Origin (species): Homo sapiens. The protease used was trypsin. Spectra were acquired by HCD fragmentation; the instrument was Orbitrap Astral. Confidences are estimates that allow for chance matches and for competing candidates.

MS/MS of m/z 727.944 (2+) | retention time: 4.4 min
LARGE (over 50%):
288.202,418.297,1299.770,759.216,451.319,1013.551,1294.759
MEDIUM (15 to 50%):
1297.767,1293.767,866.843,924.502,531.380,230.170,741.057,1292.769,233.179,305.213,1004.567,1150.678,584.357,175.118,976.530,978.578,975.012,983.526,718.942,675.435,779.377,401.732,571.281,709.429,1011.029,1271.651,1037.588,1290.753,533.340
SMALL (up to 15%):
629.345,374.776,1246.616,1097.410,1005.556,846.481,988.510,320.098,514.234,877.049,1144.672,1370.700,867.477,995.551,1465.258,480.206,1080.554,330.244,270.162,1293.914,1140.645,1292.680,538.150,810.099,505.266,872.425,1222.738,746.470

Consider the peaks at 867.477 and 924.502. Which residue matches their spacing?
The spacing comes out at 57.025. That corresponds to glycine (G), residue mass 57.021.

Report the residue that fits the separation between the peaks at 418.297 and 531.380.
The difference is 113.083, which corresponds to leucine or isoleucine (L/I), residue mass 113.084.

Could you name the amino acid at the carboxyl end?
Lysine, i.e. K.

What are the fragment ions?
y1 +K(tmtpro) (451.32), y6 (867.48), y7 +G (924.50), y8 +L (1037.59), b1 +(tmtpro)-L (418.30), b2 +L (531.38), b4 +GS (675.44), b5 +A (746.47), b8 +GSN (1004.57), precursor-H2O(2+) (718.94), intact tag (305.21)

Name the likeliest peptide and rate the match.
(tmtpro)-LLGSAGSNK(tmtpro)
Posterior probability: 99%
Could also be: none in contention

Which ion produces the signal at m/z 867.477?
m/z 867.477 corresponds to y6, i.e. the last 6 residues (SAGSNK), charge 1+.